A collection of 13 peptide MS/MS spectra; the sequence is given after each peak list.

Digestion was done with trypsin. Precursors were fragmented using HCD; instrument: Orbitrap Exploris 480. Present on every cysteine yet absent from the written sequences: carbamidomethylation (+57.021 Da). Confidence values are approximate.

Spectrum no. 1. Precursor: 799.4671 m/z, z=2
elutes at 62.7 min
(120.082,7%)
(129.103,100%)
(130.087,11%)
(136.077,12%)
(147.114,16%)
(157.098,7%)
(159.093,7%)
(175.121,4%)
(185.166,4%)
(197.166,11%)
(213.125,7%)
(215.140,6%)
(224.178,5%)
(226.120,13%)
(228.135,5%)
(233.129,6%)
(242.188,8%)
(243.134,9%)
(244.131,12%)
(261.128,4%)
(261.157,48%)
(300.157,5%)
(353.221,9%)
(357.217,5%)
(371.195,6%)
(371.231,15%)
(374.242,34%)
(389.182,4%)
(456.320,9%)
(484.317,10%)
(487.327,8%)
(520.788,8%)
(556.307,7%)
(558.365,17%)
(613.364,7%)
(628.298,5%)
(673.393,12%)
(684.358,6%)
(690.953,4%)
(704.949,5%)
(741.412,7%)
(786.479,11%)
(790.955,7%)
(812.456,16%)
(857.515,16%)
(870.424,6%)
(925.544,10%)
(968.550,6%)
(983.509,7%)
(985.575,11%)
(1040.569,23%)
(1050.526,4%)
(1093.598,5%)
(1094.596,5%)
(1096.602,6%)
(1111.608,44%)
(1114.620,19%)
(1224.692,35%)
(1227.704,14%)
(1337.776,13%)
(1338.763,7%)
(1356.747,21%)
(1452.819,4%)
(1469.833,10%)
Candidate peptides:
1. KLEIEQALDAILNK, 90%
Error: +6.9 ppm; Order not shown by the fragments: none
Peak assignments: y1-H2O 129.103, y1-NH3 130.087, y1 147.114, int. LE-CO 215.140, b2-H2O 224.178, int. LN 228.135, b2 242.188, int. LE 243.134, y2-NH3 244.131, y2 261.157, int. ALD 300.157, b3-H2O 353.221, y3-NH3 357.217, int. IEQ 371.195, b3 371.231, y3 374.242, a4 456.320, b4 484.317, y4 487.327, b9^2 520.788, b10^2 556.307, y5 558.365, b5 613.364, y6 673.393, y7 786.479, prec-NH3^2 790.955, b7 812.456, y8 857.515, b8 925.544, y9-NH3 968.550, y9 985.575, b9 1040.569, b10-H2O 1093.598, b10-H2O iso1 1094.596, y10-H2O 1096.602, b10 1111.608, y10 1114.620, b11 1224.692, y11 1227.704, b12 1337.776, y12 1356.747, y13 1469.833

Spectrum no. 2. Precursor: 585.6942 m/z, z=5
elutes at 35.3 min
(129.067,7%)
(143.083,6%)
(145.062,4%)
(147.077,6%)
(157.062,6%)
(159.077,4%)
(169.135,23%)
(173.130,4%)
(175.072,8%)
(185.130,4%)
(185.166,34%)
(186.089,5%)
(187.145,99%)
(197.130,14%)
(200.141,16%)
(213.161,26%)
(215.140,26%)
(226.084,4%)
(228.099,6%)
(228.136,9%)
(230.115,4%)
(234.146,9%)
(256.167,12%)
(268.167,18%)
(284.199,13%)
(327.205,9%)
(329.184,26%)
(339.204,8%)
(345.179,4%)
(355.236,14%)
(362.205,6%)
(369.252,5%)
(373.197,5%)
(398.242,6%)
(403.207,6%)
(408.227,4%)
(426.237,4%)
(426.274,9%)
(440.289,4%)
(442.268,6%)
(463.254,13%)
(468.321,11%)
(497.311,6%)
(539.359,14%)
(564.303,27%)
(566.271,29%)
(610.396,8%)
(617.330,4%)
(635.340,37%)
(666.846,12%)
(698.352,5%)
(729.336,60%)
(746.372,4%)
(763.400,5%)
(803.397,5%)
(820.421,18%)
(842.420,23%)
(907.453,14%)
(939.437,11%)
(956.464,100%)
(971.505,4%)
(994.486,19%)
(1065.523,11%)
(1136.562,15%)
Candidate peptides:
1. VLAALAASSGSSSASSSSAPVAASSGQATTQSK, 99%
Error: -0.8 ppm; Order not shown by the fragments: V1-L2, S8-A19, P20-V21, S32-K33
Peak assignments: a2 185.166, b2 213.161, int. AAS 230.115, y2 234.146, int. LAA 256.167, int. APV 268.167, b3 284.199, int. AALA 327.205, int. VAAS 329.184, int. APVA 339.204, y3-NH3 345.179, b4 355.236, y3 362.205, int. LAAL 369.252, y7-H2O^2 373.197, int. PVAAS 426.237, y4 463.254, b5 468.321, b6 539.359, y5 564.303, b7 610.396, y6-H2O 617.330, y6 635.340, y14^2 666.846, y7-NH3 746.372, y7 763.400, y8-NH3 803.397, y8 820.421, y9 907.453, y10 994.486, y11 1065.523, y12 1136.562

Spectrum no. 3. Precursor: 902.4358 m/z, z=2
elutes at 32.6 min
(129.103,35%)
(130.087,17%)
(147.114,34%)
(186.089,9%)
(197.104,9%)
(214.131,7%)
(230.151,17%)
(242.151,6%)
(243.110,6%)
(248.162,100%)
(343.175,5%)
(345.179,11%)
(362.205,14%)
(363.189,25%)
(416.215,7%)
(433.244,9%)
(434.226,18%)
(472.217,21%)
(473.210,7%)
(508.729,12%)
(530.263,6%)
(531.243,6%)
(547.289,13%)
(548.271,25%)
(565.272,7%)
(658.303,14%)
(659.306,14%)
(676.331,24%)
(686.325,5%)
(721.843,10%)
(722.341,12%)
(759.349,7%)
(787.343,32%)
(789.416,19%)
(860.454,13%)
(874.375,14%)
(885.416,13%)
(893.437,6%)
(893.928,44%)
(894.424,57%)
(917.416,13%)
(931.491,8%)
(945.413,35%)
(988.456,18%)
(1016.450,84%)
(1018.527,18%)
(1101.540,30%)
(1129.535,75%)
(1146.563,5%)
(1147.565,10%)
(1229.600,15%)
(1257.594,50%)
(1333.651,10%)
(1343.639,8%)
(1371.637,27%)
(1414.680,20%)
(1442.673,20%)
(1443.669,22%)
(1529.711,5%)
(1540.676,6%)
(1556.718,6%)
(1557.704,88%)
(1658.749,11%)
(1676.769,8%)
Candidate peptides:
1. GREEWESAALQNANTK, 99%
Error: +1.3 ppm; Order not shown by the fragments: G1-R2
Peak assignments: y1-H2O 129.103, y1-NH3 130.087, y1 147.114, int. NA 186.089, b2-NH3 197.104, b2 214.131, y2-H2O 230.151, int. LQ 242.151, int. QN 243.110, y2 248.162, b3 343.175, y3-NH3 345.179, y3 362.205, y4-NH3 416.215, y4 433.244, b4 472.217, b8^2 473.210, b9^2 508.729, y5-NH3 530.263, y5 547.289, b10^2 565.272, b5 658.303, b12^2 686.325, b13^2 721.843, b13^2 iso1 722.341, a6 759.349, b6 787.343, b7 874.375, prec-H2O^2 893.437, prec-NH3^2 893.928, prec-NH3^2 iso1 894.424, a8 917.416, b8 945.413, a9 988.456, b9 1016.450, a10 1101.540, b10 1129.535, a11 1229.600, b11 1257.594, a12 1343.639, b12 1371.637, a13 1414.680, b13 1442.673, b13 iso1 1443.669, b14 1556.718

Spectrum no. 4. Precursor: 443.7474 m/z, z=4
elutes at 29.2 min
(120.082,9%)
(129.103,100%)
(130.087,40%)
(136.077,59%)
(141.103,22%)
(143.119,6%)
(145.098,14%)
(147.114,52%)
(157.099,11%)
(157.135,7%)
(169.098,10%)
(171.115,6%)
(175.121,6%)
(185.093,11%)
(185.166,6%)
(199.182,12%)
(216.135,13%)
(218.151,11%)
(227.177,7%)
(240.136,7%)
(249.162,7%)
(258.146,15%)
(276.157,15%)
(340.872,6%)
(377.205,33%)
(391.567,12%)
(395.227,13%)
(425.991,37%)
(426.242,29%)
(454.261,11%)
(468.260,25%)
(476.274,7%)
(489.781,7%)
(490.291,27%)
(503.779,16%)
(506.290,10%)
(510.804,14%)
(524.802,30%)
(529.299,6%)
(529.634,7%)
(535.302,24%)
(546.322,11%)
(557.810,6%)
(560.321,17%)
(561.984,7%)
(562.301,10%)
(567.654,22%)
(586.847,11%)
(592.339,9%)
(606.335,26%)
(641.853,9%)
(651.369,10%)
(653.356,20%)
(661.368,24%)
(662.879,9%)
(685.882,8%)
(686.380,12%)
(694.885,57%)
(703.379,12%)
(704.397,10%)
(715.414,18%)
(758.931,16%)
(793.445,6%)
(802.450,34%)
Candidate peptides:
1. APSKSELRHLYLTEK, 99%
Error: -1.3 ppm; Order not shown by the fragments: L7-H9
Peak assignments: y1-H2O 129.103, y1-NH3 130.087, immonium Y 136.077, a2 141.103, y1 147.114, int. PS-CO 157.099, b2 169.098, int. PS 185.093, int. SK 216.135, y2-H2O 258.146, y2 276.157, y3 377.205, y9^3 391.567, y14^4 425.991, b8-H2O^2 426.242, y4 490.291, b9^2 503.779, y12^3 506.290, y13^3 535.302, b10^2 560.321, y14^3 567.654, y9^2 586.847, b11^2 641.853, y10^2 651.369, y5 653.356, y11-H2O^2 685.882, y11-H2O^2 iso1 686.380, y11^2 694.885, y12^2 758.931, y13-H2O^2 793.445, y13^2 802.450

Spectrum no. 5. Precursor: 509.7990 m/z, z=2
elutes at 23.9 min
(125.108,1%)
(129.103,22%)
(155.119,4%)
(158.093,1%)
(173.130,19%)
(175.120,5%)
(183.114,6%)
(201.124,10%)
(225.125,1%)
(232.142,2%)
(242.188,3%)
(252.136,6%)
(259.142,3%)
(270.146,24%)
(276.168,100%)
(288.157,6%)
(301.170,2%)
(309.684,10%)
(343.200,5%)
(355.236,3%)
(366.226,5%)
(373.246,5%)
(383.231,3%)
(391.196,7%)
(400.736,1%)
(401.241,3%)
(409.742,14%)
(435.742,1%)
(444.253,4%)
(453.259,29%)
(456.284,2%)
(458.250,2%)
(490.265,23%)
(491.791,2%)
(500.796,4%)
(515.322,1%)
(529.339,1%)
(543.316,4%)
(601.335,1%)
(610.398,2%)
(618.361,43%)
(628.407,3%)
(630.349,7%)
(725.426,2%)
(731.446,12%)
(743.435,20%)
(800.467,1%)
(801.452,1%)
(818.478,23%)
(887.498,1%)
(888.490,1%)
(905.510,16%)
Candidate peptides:
1. LSSIKVDTR, 99%
Error: +1.6 ppm; Order not shown by the fragments: none
Peak assignments: y1-NH3 158.093, a2 173.130, y1 175.120, b2-H2O 183.114, b2 201.124, int. IK 242.188, y2-NH3 259.142, b3-H2O 270.146, y2 276.168, b3 288.157, y5-NH3^2 301.170, y5^2 309.684, int. KVD 343.200, y6^2 366.226, a4 373.246, b4-H2O 383.231, y3 391.196, y7-H2O^2 400.736, b4 401.241, y7^2 409.742, y8-H2O^2 444.253, y8^2 453.259, int. IKVD 456.284, y4 490.265, prec-H2O^2 500.796, b5 529.339, y5-NH3 601.335, b6-H2O 610.398, y5 618.361, b6 628.407, b7-H2O 725.426, y6 731.446, b7 743.435, y7-H2O 800.467, y7-NH3 801.452, y7 818.478, y8-H2O 887.498, y8-NH3 888.490, y8 905.510

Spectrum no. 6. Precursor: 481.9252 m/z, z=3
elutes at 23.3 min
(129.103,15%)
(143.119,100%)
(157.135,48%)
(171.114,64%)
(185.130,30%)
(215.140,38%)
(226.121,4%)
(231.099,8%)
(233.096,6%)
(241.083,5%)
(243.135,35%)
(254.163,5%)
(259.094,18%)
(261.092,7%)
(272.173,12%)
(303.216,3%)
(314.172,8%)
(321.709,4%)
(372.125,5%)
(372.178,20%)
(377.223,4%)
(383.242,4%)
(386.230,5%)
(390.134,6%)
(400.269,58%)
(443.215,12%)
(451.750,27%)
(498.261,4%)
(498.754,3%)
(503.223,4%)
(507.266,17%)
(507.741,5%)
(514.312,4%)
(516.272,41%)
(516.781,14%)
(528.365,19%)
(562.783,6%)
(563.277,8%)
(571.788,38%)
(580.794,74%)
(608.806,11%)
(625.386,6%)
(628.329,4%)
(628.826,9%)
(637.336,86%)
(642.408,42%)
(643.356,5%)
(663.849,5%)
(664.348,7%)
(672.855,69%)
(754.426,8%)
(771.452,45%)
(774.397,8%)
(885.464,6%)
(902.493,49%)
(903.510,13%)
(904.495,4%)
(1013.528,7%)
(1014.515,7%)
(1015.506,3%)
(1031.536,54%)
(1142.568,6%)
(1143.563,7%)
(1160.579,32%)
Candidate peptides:
1. VALEEMENKPRK, 99%
Error: -1.0 ppm; Order not shown by the fragments: R11-K12
Peak assignments: y1-H2O 129.103, a2 143.119, int. AL-CO 157.135, b2 171.114, int. AL 185.130, int. LE-CO 215.140, int. EE-CO 231.099, int. EM-CO 233.096, int. EE-H2O 241.083, int. LE 243.135, int. PR 254.163, int. EE 259.094, int. EM 261.092, y2 303.216, int. ALE 314.172, y5^2 321.709, int. EEM-H2O 372.125, int. LEE 372.178, y6-H2O^2 377.223, y3-NH3 383.242, y6^2 386.230, int. EEM 390.134, y3 400.269, int. ALEE 443.215, y7^2 451.750, int. LEEM 503.223, y8-H2O^2 507.266, y8^2 516.272, y4 528.365, y9-H2O^2 571.788, y9^2 580.794, y5-NH3 625.386, y10-H2O^2 628.329, y10-NH3^2 628.826, y10^2 637.336, y5 642.408, y11-H2O^2 663.849, y11-NH3^2 664.348, y11^2 672.855, y6-NH3 754.426, y6 771.452, y7-NH3 885.464, y7 902.493, y8-H2O 1013.528, y8-NH3 1014.515, y8 1031.536, y9-H2O 1142.568, y9-NH3 1143.563, y9 1160.579

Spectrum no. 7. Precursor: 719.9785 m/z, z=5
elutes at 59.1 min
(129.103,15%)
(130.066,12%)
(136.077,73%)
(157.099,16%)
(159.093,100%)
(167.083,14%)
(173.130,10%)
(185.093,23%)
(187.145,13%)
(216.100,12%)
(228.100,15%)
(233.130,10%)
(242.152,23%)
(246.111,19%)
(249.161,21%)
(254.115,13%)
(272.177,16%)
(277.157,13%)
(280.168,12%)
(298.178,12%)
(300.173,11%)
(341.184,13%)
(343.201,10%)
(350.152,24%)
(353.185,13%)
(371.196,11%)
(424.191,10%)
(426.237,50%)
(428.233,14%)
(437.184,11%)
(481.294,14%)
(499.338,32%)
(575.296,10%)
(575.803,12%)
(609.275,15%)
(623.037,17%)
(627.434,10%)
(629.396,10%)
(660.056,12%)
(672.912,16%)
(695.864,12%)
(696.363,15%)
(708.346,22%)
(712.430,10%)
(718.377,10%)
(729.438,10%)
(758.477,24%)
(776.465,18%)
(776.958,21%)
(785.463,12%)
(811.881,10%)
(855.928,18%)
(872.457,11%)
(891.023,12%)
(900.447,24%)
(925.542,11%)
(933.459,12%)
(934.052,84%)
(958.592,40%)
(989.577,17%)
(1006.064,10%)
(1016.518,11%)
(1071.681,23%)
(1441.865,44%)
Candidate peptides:
1. IYM[Oxidation]ANVENTSYWLQPSLQPSSVISIMKPVRK, 90%
Error: -0.5 ppm; Order not shown by the fragments: I1-Y2, A4-N5, E7-Q14, P15-L17, S21-V22, S24-I25, P28-K31
Peak assignments: y1-H2O 129.103, immonium Y 136.077, int. PS-CO 157.099, immonium W 159.093, int. PS-H2O 167.083, int. PS 185.093, int. NT 216.100, int. LQ 242.152, a2 249.161, int. WL-CO 272.177, b2 277.157, int. PSL-H2O 280.168, int. PSL 298.178, int. WL 300.173, int. YW 350.152, int. PSSV 371.196, b3 424.191, int. LQPS 426.237, int. WLQ 428.233, int. SYW 437.184, y13^3 481.294, y4 499.338, b5 609.275, y17^3 623.037, y5 627.434, y11^2 629.396, y12^2 672.912, b6 708.346, y13-H2O^2 712.430, y6 758.477, y14-H2O^2 776.465, y14-NH3^2 776.958, y14^2 785.463, y17-NH3^2 925.542, y17^2 934.052, y8 958.592, y18-NH3^2 989.577, y9 1071.681, y13 1441.865

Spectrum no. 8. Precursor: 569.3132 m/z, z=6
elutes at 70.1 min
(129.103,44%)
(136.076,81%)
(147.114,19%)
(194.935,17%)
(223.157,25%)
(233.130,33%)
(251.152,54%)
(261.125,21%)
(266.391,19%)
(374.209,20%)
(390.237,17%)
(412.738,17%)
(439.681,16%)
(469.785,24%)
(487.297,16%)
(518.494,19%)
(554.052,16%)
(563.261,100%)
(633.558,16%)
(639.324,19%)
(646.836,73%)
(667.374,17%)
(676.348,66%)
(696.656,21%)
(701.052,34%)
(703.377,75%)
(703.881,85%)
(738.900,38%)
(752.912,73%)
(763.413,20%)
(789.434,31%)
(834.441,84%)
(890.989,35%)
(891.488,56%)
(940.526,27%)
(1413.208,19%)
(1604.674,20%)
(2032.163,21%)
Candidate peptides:
1. ESNIHLIPYIIHTVLYVLNTTRATSREEK, 90%
Error: -0.1 ppm; Order not shown by the fragments: E1-T13, N19-E28
Peak assignments: y1-H2O 129.103, immonium Y 136.076, y1 147.114, int. IH-CO 223.157, int. PY-CO 233.130, int. IH 251.152, int. PY 261.125, int. IPY 374.209, int. LIPY 487.297, b5-H2O 563.261, y11^2 646.836, b6-H2O 676.348, y12^2 703.377, y12^2 iso1 703.881, y13^2 752.912, b7-H2O 789.434, y14^2 834.441, y15^2 890.989, y15^2 iso1 891.488, y16^2 940.526

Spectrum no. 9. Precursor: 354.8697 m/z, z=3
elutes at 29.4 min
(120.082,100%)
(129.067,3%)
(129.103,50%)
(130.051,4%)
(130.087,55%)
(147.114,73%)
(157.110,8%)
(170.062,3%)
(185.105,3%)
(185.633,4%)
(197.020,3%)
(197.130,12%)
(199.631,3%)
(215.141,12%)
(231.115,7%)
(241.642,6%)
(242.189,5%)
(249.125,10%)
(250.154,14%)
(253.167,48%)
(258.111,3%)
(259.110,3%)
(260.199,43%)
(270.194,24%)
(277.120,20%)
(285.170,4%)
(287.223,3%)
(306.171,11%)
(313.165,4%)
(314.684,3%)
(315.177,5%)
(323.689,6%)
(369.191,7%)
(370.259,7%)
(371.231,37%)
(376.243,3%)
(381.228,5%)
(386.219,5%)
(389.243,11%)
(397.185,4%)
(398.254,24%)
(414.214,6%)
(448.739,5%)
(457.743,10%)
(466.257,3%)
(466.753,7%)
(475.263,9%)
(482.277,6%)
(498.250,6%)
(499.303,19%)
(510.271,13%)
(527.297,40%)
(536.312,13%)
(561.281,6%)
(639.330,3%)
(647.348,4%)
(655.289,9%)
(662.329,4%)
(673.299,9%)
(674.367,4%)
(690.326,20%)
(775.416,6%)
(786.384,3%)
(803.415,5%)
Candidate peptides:
1. LRQEFEIK, 99%
Error: +0.3 ppm; Order not shown by the fragments: none
Peak assignments: immonium F 120.082, y1-H2O 129.103, y1-NH3 130.087, y1 147.114, b3^2 199.631, y2-H2O 242.189, int. EF-CO 249.125, b2-NH3 253.167, int. QE 258.111, int. EF-H2O 259.110, y2 260.199, b2 270.194, int. EF 277.120, int. RQ 285.170, a3 370.259, y3-H2O 371.231, b3-NH3 381.228, y3 389.243, b3 398.254, int. RQE 414.214, y7-H2O^2 466.257, y7-NH3^2 466.753, y7^2 475.263, a4 499.303, b4-NH3 510.271, b4 527.297, y4 536.312, int. RQEF 561.281, y5-H2O 647.348, b5 674.367, a6 775.416, b6-NH3 786.384, b6 803.415

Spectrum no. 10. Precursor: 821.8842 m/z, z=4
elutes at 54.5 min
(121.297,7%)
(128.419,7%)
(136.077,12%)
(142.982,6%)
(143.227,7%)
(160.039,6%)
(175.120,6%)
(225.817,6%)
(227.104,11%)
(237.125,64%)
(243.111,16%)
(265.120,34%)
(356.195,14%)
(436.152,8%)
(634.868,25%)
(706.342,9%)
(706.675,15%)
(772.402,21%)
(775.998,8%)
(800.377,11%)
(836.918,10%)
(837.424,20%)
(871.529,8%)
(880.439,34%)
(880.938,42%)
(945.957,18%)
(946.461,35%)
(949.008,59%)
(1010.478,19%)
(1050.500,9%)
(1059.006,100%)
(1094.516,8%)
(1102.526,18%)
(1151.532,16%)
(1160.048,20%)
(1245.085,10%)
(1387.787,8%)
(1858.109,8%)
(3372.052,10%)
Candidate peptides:
1. TYINQLSM[Oxidation]NSPEMSECDILHTLRWSSR, 90%
Error: +0.5 ppm; Order not shown by the fragments: T1-Y2, I3-N9, C16-D17, I18-S26
Peak assignments: immonium Y 136.077, y1 175.120, int. PE 227.104, a2 237.125, int. NQ 243.111, b2 265.120, int. INQ 356.195, int. SM[Oxidation]NS 436.152, y10^2 634.868, y17^3 706.342, y17^3 iso1 706.675, y12^2 772.402, y13^2 836.918, y13^2 iso1 837.424, y14^2 880.439, y14^2 iso1 880.938, y15^2 945.957, y15^2 iso1 946.461, y16^2 1010.478, y17-NH3^2 1050.500, y17^2 1059.006, y18^2 1102.526

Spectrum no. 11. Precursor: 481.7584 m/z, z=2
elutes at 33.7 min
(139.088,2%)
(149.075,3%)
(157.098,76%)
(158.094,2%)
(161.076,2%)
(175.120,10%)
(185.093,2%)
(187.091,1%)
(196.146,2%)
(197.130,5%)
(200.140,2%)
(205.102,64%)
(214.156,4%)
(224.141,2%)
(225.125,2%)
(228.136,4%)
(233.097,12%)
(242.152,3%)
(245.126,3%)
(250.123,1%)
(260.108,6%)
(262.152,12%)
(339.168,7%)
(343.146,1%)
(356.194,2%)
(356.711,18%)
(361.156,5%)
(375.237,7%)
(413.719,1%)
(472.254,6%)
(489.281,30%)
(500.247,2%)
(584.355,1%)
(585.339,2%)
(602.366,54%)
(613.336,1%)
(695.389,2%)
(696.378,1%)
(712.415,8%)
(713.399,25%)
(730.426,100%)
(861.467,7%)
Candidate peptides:
1. TMQLNLSR, 99%
Error: +0.8 ppm; Order not shown by the fragments: none
Peak assignments: y1-NH3 158.094, y1 175.120, int. LN-CO 200.140, a2 205.102, int. QL-CO 214.156, int. LN 228.136, b2 233.097, int. QL 242.152, y2-NH3 245.126, int. MQ 260.108, y2 262.152, b3-H2O 343.146, int. QLN 356.194, y6-H2O^2 356.711, b3 361.156, y3 375.237, y4-NH3 472.254, y4 489.281, y5-H2O 584.355, y5-NH3 585.339, y5 602.366, y6-H2O 712.415, y6-NH3 713.399, y6 730.426, y7 861.467

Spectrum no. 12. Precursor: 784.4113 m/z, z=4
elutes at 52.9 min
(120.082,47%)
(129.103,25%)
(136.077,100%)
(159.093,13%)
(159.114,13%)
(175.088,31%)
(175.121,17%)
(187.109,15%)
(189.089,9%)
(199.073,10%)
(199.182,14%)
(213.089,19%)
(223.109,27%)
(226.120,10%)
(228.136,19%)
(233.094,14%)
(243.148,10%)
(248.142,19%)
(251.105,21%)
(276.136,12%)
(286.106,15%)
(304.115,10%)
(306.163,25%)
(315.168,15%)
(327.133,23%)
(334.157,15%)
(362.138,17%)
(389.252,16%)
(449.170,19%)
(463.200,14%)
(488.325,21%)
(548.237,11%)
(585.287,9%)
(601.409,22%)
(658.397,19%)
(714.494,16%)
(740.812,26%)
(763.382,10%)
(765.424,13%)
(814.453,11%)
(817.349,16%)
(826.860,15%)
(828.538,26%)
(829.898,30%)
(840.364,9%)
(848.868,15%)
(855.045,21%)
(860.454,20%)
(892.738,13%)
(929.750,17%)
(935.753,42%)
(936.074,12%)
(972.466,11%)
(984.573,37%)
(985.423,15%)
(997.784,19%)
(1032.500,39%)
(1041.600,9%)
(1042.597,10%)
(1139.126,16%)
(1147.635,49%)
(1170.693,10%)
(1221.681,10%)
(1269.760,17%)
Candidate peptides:
1. YSESVQFPDNPPNKYVVDNLNLIVNKK, 90%
Error: +2.4 ppm; Order not shown by the fragments: Y1-S2, E3-Q6, P8-D9, P11-V16, D18-L20, N25-K27
Peak assignments: immonium F 120.082, y1-H2O 129.103, immonium Y 136.077, int. SV-CO 159.114, int. SV 187.109, int. PD 213.089, a2 223.109, int. VQ 228.136, b2-H2O 233.094, int. NK 243.148, int. QF-CO 248.142, b2 251.105, int. QF 276.136, int. SES-H2O 286.106, int. SES 304.115, int. SVQ 315.168, int. PDN 327.133, b3-H2O 362.138, y3 389.252, b4-H2O 449.170, y4 488.325, b5-H2O 548.237, y5 601.409, y6 714.494, y20^3 765.424, y21^3 814.453, y7 828.538, y17^2 984.573, y18^2 1041.600, y20-NH3^2 1139.126, y20^2 1147.635, y10 1170.693, y11 1269.760

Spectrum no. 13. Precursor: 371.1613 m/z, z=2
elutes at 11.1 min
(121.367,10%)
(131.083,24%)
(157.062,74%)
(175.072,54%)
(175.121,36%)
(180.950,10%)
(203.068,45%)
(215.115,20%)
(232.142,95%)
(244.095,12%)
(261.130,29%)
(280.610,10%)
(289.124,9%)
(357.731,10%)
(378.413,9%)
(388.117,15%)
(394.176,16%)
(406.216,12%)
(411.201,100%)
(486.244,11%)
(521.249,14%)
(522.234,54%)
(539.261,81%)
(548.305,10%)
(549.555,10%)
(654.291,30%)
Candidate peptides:
1. SDSYGGR, 95%
Error: -1.2 ppm; Order not shown by the fragments: S3-G5
Peak assignments: a2 175.072, y1 175.121, b2 203.068, y2-NH3 215.115, y2 232.142, y5-H2O^2 261.130, y5-H2O 521.249, y5-NH3 522.234, y5 539.261, y6 654.291